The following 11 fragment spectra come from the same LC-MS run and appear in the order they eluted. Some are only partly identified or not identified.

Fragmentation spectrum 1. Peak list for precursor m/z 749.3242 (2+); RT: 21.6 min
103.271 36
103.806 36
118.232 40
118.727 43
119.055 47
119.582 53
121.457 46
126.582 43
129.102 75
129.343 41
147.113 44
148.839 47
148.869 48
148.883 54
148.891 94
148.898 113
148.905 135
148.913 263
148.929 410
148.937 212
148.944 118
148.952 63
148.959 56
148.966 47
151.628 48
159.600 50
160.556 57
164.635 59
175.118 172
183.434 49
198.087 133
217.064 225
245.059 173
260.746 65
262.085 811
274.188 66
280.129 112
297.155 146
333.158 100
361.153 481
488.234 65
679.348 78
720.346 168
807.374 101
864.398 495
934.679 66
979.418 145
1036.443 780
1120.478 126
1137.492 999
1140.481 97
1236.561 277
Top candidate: M(+15.99)NVTGDGSGC(+71.04)NTVR
Posterior probability: 70%
Alternatives: something else [30%]
Ion assignments:
175.118  y1
198.087  b2-CH4SO
245.059  b2-NH3
262.085  b2
274.188  y2
297.155  b3-CH4SO
333.158  a3
361.153  b3
720.346  y6
807.374  y7
864.398  y8
979.418  y9
1036.443  y10
1137.492  y11
1236.561  y12

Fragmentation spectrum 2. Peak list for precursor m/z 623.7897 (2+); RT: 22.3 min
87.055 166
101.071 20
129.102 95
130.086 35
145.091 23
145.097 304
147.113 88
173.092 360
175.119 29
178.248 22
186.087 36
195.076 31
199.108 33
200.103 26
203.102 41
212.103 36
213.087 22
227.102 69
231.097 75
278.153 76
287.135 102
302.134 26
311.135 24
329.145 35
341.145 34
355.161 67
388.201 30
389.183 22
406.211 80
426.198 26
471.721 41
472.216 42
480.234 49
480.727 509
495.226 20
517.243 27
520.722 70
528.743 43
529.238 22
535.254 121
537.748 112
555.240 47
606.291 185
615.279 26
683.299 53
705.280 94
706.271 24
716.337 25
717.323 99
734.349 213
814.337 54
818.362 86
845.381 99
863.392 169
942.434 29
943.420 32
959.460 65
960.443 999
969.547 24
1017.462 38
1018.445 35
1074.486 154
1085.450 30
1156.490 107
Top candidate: TANPQ(+0.98)QAEQMK
Posterior probability: 99%
Modifications: deamidation on Q5; Elemental formula: C50H83N15O20S; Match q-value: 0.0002
Ion assignments:
87.055  imm. N
101.071  imm. Q
129.102  y1-H2O
130.086  y1-NH3
145.097  a2
147.113  y1
173.092  b2
186.087  internal-AN
199.108  internal-PQ(+0.98)-CO
200.103  internal-QA
212.103  internal-NP
227.102  internal-PQ(+0.98)
278.153  y2
287.135  b3
329.145  internal-Q(+0.98)QA
341.145  internal-NPQ(+0.98)
355.161  internal-PQ(+0.98)Q
388.201  y3-H2O
389.183  y3-NH3
406.211  y3
426.198  internal-PQ(+0.98)QA
471.721  y8-H2O 2+
472.216  y8-NH3 2+
480.727  y8 2+
517.243  y4-H2O
528.743  y9-H2O 2+
529.238  y9-NH3 2+
535.254  y4
537.748  y9 2+
555.240  internal-PQ(+0.98)QAE
606.291  y5
615.279  p-NH3 2+
683.299  internal-PQ(+0.98)QAEQ
716.337  y6-H2O
717.323  y6-NH3
734.349  y6
845.381  y7-H2O
863.392  y7
942.434  y8-H2O
943.420  y8-NH3
960.443  y8
1074.486  y9

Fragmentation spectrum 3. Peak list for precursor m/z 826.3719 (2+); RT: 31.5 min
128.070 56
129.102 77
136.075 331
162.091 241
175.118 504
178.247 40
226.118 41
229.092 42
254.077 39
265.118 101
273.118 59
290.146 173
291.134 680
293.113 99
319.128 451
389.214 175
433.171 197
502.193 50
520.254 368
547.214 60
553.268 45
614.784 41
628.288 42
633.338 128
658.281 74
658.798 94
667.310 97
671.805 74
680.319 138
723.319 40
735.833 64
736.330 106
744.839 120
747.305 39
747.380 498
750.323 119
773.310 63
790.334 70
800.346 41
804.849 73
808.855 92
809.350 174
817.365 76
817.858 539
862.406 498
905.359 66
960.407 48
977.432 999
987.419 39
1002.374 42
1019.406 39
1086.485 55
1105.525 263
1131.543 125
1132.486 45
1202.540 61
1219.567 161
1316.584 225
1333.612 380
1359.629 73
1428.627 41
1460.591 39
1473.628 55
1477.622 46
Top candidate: (+26.02)-YENNKDDNIMVDR
Posterior probability: 65%
Alternatives: something else [35%]
Ion assignments:
136.075  imm. Y
162.091  a1
175.118  y1
229.092  internal-NN
273.118  y2-NH3
290.146  y2
291.134  a2
319.128  b2
389.214  y3
433.171  b3
520.254  y4
547.214  b4
553.268  y9 2+
633.338  y5
658.281  b5-NH3
658.798  y11-NH3 2+
667.310  y11 2+
723.319  y12-NH3 2+
747.380  y6
773.310  b6-NH3
790.334  b6
817.365  p-H2O 2+
817.858  p-NH3 2+
862.406  y7
905.359  b7
960.407  y8-NH3
977.432  y8
1002.374  b8-NH3
1019.406  b8
1105.525  y9
1132.486  b9
1202.540  y10-NH3
1219.567  y10
1316.584  y11-NH3
1333.612  y11
1460.591  b12-NH3
1477.622  b12

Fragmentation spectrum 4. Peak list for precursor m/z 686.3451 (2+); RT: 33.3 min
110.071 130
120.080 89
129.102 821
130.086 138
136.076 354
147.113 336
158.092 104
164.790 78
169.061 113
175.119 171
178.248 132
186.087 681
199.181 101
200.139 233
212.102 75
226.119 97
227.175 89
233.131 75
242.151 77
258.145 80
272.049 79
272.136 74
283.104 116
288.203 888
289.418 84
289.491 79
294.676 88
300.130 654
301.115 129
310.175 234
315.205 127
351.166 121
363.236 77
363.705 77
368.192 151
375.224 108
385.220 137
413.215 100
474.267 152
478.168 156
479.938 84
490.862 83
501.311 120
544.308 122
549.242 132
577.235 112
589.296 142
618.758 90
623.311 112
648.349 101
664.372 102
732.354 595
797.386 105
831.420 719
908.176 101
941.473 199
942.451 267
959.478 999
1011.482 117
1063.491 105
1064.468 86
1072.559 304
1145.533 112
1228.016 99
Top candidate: ANNIQVE(+14.02)DADIR
Posterior probability: 90%
Modifications: methylation on E7; Elemental formula: C56H94N18O22; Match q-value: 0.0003
Ion assignments:
158.092  a2
169.061  b2-NH3
175.119  y1
186.087  b2
242.151  internal-IQ
272.136  a3
283.104  b3-NH3
288.203  y2
300.130  b3
385.220  y3-H2O
413.215  b4
474.267  y4
589.296  y5
623.311  b6-NH3
732.354  y6
831.420  y7
941.473  y8-H2O
942.451  y8-NH3
959.478  y8
1072.559  y9

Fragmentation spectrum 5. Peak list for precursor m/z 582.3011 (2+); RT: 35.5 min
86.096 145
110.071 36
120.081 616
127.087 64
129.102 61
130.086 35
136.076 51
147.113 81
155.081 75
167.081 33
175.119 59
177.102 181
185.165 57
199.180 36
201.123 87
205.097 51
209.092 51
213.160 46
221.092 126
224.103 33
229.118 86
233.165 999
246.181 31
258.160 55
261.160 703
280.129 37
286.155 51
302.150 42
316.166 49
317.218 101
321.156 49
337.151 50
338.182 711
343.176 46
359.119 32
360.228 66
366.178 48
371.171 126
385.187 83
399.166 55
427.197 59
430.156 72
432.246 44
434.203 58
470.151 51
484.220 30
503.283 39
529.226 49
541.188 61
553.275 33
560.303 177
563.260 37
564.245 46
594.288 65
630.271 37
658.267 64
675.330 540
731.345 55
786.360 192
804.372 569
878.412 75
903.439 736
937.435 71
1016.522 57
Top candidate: FLVEN(+0.98)GADAVK
Posterior probability: 99%
Modifications: deamidation on N5; Elemental formula: C52H82N12O18; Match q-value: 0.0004
Ion assignments:
86.096  imm. L/I
120.081  imm. F
129.102  y1-H2O
130.086  y1-NH3
147.113  y1
185.165  internal-LV-CO
201.123  internal-VE-CO
213.160  internal-LV
229.118  internal-VE
233.165  a2
246.181  y2
261.160  b2
317.218  y3
359.119  internal-N(+0.98)GAD
360.228  b3
432.246  y4
503.283  y5
560.303  y6
675.330  y7
786.360  y8-H2O
804.372  y8
903.439  y9
1016.522  y10

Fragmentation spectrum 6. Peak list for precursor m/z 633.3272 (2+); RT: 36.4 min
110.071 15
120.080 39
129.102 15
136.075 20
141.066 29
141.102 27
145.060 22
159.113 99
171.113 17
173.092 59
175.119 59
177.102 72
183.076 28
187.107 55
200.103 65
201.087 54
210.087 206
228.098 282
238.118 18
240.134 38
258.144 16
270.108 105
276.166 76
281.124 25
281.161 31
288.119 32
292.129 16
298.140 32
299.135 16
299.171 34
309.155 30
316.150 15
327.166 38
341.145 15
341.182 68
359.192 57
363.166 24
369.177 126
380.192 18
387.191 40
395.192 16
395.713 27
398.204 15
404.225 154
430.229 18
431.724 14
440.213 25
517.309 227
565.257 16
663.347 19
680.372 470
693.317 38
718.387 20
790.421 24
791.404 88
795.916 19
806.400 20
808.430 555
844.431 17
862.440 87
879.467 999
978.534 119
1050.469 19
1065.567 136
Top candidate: (+42.01)-ASSVAQYLQTR
Posterior probability: 80%
Alternatives: something else [20%]
Ion assignments:
136.075  imm. Y
159.113  internal-SV-CO
171.113  internal-VA
173.092  a2
175.119  y1
183.076  b2-H2O
187.107  internal-SV
200.103  internal-AQ
201.087  b2
240.134  internal-SVA-H2O
258.144  internal-SVA
270.108  b3-H2O
276.166  y2
288.119  b3
292.129  internal-QY
299.171  internal-VAQ
359.192  a4
363.166  internal-AQY
369.177  b4-H2O
387.191  b4
395.713  y6-H2O 2+
404.225  y3
431.724  y7-NH3 2+
440.213  b5-H2O
517.309  y4
663.347  y5-NH3
680.372  y5
790.421  y6-H2O
791.404  y6-NH3
808.430  y6
879.467  y7
978.534  y8
1065.567  y9

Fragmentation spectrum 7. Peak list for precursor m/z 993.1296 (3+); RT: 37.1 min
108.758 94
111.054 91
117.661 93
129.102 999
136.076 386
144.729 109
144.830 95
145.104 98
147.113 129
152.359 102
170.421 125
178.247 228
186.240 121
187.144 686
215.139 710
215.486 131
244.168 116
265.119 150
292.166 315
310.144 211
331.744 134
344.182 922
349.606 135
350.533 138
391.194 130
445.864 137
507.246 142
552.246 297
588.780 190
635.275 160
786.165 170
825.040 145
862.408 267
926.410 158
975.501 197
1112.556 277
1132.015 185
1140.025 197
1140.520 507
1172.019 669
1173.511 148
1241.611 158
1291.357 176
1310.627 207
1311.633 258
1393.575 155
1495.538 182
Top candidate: TIEYKPETSFNYEAGAHLNLM(+15.99)GGQM(+31.99)K
Posterior probability: 40%
Alternatives: something else [60%]
Ion assignments:
129.102  y1-H2O
136.076  imm. Y
147.113  y1
187.144  a2
215.139  b2
292.166  internal-YK
310.144  y2
344.182  b3
507.246  b4
552.246  y5
588.780  y10 2+
862.408  y8-CH4SO
926.410  y8
1112.556  y10-CH4SO
1140.025  y21-CH4SO 2+
1140.520  y21-CH4SO 2+ 13C
1172.019  y21 2+
1310.627  b11
1311.633  b11 13C

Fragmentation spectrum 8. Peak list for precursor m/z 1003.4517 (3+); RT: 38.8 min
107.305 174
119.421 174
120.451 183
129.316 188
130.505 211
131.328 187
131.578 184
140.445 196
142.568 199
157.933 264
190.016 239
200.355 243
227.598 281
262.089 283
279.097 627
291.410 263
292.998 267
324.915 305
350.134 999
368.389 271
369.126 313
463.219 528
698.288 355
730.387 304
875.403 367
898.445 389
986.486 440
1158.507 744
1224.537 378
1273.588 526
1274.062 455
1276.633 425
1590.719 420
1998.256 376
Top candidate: YDALVMVDESHSAGVVGETGHGVSELC(+119.00)K
Posterior probability: 40%
Alternatives: something else [60%]
Ion assignments:
279.097  b2
350.134  b3
369.126  y2
463.219  b4
698.288  y5
1158.507  y22 2+
1273.588  y24 2+
1590.719  y15

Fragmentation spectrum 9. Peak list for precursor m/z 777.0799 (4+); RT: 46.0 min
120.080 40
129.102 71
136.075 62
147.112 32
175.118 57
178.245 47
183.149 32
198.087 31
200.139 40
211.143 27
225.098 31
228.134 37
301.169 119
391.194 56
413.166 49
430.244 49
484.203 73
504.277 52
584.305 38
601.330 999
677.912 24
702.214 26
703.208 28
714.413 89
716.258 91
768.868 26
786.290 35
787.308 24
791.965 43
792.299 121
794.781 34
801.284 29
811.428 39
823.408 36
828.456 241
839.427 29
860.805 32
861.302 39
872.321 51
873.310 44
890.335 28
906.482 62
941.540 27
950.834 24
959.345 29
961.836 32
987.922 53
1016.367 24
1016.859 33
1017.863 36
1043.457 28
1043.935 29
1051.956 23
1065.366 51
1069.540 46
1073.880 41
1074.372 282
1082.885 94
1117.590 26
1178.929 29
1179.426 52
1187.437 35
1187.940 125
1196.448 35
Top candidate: QNSDC(+57.02)DVAIQGYTDASGNDDINIPLSER + a calcium ion in place of two protons (+37.947 Da) (site open)
Posterior probability: 40%
Alternatives: something else [60%]
Ion assignments:
136.075  imm. Y
175.118  y1
183.149  internal-IP-CO
200.139  internal-IN-CO
211.143  internal-IP
225.098  b2-H2O
228.134  internal-IN
301.169  y5 2+
391.194  y3
504.277  y4
584.305  y5-NH3
601.330  y5
702.214  b6-H2O
714.413  y6
801.284  b7-H2O
811.428  y7-NH3
828.456  y7
872.321  b8-H2O
873.310  b8-NH3
890.335  b8
941.540  y8
987.922  y18 2+
1051.956  y19 2+

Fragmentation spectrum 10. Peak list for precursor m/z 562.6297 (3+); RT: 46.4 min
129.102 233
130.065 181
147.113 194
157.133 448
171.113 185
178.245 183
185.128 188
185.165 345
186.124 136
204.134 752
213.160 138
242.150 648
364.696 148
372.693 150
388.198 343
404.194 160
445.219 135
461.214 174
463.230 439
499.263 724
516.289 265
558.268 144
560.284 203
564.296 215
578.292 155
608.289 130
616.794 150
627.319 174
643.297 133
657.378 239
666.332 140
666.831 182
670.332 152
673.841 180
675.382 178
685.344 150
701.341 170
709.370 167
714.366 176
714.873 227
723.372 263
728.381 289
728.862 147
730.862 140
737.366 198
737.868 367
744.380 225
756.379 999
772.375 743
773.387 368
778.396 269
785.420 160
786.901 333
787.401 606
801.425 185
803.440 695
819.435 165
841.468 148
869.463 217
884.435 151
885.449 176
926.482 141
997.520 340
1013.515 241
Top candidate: INRDWAIGAIEGWGK
Posterior probability: 75%
Alternatives: something else [25%]
Ion assignments:
129.102  y1-H2O
147.113  y1
186.124  y2-H2O
204.134  y2
242.150  internal-AIG
499.263  b4
558.268  y5-H2O
685.344  b5
728.381  a6
756.379  b6
786.901  y14 2+
787.401  y14 2+ 13C
841.468  a7
869.463  b7
926.482  b8
997.520  b9

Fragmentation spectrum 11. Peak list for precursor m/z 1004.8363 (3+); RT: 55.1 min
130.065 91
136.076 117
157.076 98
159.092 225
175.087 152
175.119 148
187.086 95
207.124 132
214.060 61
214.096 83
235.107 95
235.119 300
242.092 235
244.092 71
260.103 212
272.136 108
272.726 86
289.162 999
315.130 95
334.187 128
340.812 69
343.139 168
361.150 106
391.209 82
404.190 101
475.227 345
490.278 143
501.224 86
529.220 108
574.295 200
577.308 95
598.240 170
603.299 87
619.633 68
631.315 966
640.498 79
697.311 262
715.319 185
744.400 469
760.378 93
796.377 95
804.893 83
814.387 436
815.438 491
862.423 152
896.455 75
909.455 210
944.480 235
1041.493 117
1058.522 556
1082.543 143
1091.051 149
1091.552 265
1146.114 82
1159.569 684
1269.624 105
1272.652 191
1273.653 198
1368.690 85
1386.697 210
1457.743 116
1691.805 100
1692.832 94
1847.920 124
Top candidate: W(+15.99)GTWSVVPHVGVSFANLTNEAIGVADNR
Posterior probability: 70%
Alternatives: something else [30%]
Ion assignments:
159.092  imm. W
175.087  a1
175.119  y1
207.124  internal-PH-CO
235.107  internal-SF
235.119  internal-PH
242.092  b2-H2O
244.092  internal-NE
260.103  b2
272.136  y2-NH3
289.162  y2
315.130  internal-NEA
334.187  internal-VPH
343.139  b3-H2O
361.150  b3
391.209  internal-PHVG
404.190  y3
475.227  y4
490.278  internal-PHVGV
529.220  b4-H2O
574.295  y5
577.308  internal-PHVGVS
631.315  y6
715.319  b6-H2O
744.400  y7
804.893  b15-H2O 2+
814.387  b7-H2O
815.438  y8
862.423  b16-NH3 2+
944.480  y9
1041.493  y10-NH3
1058.522  y10
1082.543  y21-NH3 2+
1091.051  y21 2+
1091.552  y21 2+ 13C
1159.569  y11
1272.652  y12
1273.653  y12 13C
1368.690  y13-H2O
1386.697  y13
1457.743  y14
1847.920  y18

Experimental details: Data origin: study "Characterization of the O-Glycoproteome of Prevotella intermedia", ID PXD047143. The sample analysed here came from Prevotella intermedia ATCC 25611 = DSM 20706. The sample: strain: ATCC 25611. The protease used was trypsin. The instrument was Orbitrap Fusion Lumos.